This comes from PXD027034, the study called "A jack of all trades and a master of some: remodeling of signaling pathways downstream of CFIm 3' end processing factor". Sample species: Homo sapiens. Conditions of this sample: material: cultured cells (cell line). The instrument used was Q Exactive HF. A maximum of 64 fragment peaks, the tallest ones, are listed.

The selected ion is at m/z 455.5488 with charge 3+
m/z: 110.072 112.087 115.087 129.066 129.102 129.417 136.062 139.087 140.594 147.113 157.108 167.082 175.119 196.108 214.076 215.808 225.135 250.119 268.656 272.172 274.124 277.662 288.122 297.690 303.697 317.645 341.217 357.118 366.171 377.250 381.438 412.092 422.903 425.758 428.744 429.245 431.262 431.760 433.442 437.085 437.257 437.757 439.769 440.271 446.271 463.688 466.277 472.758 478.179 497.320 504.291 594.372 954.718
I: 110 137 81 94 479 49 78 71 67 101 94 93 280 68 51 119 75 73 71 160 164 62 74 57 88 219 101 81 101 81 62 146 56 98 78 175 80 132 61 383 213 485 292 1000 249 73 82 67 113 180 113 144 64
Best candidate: no reliable match
Measured neutral mass: 1363.625 Da